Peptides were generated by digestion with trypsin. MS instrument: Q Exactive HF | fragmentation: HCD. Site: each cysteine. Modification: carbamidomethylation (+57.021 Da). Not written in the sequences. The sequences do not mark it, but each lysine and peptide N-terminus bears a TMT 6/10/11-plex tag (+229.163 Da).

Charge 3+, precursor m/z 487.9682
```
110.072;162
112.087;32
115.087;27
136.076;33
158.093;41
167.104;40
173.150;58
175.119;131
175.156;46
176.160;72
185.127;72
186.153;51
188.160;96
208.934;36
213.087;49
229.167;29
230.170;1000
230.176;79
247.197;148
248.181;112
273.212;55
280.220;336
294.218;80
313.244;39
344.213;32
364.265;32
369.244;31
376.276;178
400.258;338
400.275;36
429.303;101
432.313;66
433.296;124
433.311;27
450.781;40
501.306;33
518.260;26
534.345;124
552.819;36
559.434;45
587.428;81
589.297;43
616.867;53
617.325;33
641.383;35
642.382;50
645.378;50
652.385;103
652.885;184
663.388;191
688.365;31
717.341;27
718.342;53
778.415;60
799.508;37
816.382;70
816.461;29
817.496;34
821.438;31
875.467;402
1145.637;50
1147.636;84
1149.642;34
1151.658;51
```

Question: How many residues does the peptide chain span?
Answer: 7 residues long.

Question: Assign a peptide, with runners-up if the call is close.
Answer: KPDETGK
Est. probability: 0.99

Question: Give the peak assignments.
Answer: 230.170 whole tag, 875.467 y6, 400.258 b3++, 663.388 y4, 376.276 y1, 534.345 y3, 433.296 y2, 587.428 b1, 294.218 b1++, 778.415 y5, 645.378 y4-H2O, 559.434 a1, 799.508 b3

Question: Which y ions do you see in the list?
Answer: y1, y2, y3, y4, y5 and y6.